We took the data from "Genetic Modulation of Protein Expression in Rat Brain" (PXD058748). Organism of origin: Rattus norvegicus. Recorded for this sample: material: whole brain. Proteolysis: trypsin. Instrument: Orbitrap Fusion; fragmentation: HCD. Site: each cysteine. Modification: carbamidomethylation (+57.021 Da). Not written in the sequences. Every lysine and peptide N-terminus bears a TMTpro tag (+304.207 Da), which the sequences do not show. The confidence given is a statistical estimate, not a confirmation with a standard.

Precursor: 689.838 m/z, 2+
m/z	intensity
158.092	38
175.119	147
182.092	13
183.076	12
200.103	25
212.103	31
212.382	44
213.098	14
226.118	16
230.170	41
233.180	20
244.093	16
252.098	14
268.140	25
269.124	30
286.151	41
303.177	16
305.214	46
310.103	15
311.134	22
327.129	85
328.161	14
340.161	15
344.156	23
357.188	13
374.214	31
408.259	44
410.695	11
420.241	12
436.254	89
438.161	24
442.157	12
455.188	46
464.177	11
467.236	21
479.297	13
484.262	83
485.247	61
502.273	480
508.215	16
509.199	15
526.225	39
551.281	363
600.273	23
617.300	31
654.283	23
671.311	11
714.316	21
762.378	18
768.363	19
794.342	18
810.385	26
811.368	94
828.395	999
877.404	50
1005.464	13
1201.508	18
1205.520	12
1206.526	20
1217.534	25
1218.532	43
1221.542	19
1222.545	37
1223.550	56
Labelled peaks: 175.119: y1 +R; 303.177: y2 +Q; 374.214: y3 +A; 502.273: y4 +Q; 617.300: y5 +D; 828.395: y7 +PN; 436.254: b1 +M; 551.281: b2 +D; 762.378: b4 +PN; 877.404: b5 +D; 1005.464: b6 +Q; 158.092: y1-NH3; 286.151: y2-NH3; 357.188: y3-NH3; 484.262: y4-H2O; 485.247: y4-NH3; 600.273: y5-NH3; 714.316: y6-NH3; 810.385: y7-H2O; 811.368: y7-NH3; 408.259: a1; 200.103: int. QA; 212.103: int. PN; 244.093: int. DQ; 327.129: int. DPN; 328.161: int. QAQ; 442.157: int. DPND; 455.188: int. PNDQ; 526.225: int. PNDQA; 654.283: int. PNDQAQ; 305.214: tag ion
Best candidate: MDPNDQAQR
Confidence: 99%
Also possible: none found
Molecular formula: C49[13C]7H92N16[15N]2O20S | Cleavages seen: 7 of 8 | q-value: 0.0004